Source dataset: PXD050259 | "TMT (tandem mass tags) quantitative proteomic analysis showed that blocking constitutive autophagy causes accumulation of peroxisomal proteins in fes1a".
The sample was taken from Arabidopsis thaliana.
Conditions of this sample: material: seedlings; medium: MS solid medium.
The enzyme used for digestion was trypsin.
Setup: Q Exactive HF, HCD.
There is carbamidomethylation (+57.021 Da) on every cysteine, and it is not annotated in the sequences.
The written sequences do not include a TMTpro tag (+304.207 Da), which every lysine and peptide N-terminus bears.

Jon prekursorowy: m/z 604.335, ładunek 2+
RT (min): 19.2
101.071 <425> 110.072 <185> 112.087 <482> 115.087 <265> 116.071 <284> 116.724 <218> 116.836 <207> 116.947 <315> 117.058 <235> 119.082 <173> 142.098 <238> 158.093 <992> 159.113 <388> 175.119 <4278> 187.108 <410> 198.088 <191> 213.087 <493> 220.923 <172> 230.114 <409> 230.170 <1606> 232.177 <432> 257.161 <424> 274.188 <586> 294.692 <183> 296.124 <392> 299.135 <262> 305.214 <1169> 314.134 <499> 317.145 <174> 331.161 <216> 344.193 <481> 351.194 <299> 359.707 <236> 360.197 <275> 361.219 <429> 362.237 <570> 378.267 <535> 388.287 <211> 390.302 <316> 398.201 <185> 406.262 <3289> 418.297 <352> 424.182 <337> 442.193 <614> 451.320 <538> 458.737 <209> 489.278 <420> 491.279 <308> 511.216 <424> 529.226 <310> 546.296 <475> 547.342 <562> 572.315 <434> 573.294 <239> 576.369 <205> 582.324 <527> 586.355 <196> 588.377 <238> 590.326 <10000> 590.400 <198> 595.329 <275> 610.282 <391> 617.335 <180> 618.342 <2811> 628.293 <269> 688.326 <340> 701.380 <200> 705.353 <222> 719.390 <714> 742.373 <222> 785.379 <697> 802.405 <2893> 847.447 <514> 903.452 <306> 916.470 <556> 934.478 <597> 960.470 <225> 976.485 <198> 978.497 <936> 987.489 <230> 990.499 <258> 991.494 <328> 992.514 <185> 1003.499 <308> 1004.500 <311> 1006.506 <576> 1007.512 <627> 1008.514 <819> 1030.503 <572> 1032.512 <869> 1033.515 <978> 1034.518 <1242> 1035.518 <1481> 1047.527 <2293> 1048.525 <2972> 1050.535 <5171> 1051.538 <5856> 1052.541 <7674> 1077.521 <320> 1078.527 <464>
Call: TPDTQSVR (near certain, 99%)
Modified residues: only the fixed ones
Formula: C44[13C]7H87N13[15N]2O18
Calculated mass: 1206.6529 Da
Explained intensity: 43%
Backbone bonds with an ion: 7 of 7
Observed mass: 1206.655 Da
Interpreted peaks:
590.326  y5+
175.119  y1+
406.262  b1+
802.405  y7+
618.342  b3+
305.214  whole tag
158.093  y1-NH3+
719.390  b4+
785.379  y7-NH3+
442.193  PDTQ internal
934.478  b6+
274.188  y2+
916.470  b6-H2O+
378.267  a1+
847.447  b5+
314.134  PDT internal
112.087  immonium R-NH3
344.193  y3-NH3+
572.315  y5-H2O+
361.219  y3+
101.071  immonium Q
257.161  y2-NH3+
489.278  y4+
296.124  PDT-H2O internal
688.326  y6-NH3+
529.226  PDTQS internal
595.329  precursor-H2O++
628.293  PDTQSV internal
299.135  TQS-H2O internal
573.294  y5-NH3+
705.353  y6+
701.380  b4-H2O+
317.145  TQS internal